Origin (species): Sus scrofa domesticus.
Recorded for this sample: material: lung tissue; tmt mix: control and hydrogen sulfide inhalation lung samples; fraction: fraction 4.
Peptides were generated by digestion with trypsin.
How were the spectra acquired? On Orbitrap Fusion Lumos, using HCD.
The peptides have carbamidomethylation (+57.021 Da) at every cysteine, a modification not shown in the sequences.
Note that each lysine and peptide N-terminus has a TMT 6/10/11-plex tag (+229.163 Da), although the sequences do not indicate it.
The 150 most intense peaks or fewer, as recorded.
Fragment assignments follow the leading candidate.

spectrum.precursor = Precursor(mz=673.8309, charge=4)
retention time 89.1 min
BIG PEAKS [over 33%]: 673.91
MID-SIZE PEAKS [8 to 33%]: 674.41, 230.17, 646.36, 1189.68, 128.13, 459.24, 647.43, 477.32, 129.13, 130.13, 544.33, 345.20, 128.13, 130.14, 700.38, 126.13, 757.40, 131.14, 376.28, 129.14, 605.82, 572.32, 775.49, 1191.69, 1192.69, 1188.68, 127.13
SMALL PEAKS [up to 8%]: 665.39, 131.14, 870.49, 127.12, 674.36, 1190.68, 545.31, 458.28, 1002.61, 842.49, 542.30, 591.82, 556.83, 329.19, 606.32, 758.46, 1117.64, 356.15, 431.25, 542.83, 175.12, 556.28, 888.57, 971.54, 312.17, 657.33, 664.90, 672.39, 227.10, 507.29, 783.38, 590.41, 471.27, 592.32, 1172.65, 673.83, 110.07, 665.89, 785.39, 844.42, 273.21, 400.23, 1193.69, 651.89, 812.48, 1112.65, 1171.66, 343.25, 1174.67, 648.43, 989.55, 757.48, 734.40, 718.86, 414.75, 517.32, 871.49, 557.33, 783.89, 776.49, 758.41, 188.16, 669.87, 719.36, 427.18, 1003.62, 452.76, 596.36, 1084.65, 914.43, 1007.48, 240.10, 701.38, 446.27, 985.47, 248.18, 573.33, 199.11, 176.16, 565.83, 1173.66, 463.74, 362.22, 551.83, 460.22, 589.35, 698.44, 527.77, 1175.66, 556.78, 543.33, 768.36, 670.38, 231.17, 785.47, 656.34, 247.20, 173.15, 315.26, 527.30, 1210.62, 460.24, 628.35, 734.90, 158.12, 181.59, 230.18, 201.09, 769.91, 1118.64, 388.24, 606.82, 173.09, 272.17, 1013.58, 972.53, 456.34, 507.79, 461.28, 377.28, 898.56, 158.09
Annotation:
y1	175.12
y3	329.19
y4	400.23
y5	471.27
y6	542.30
y7	657.33
y8	785.39
y9	914.43
y10	985.47
b4^2+	463.74
b5^2+	527.77
b6^2+	556.28
b7	1210.62
b7^2+	605.82
b9^2+	718.86
b10^2+	783.38
y1-17	158.09
y3-17	312.17
y8-17	768.36
b4-98^2+	414.75
b6-98	1013.58
b6-98^2+	507.29
b7-98	1112.65
b7-98^2+	556.83
b9-98^2+	669.87
b10-98^2+	734.40
b11-98^2+	769.91
precursor^4+	673.83
whole tag	230.17
reporter ion	126.13
reporter ion	127.12
reporter ion	127.13
reporter ion	128.13
reporter ion	128.13
reporter ion	129.13
reporter ion	129.14
reporter ion	130.13
reporter ion	130.14
reporter ion	131.14
reporter ion	131.14
whole tag isotope	231.17
b6-98^2+ isotope	507.79
b6^2+ isotope	556.78
b7-98^2+ isotope	557.33
b7^2+ isotope	606.32
b7^2+ 2nd isotope	606.82
b9-98^2+ isotope	670.38
b9^2+ isotope	719.36
b10-98^2+ isotope	734.90
b10^2+ isotope	783.89
Leading candidate: KGS[Phospho]DQGVPEEAAAEQDAAAPGR, probability 95%
Precursor error: +1.4 ppm
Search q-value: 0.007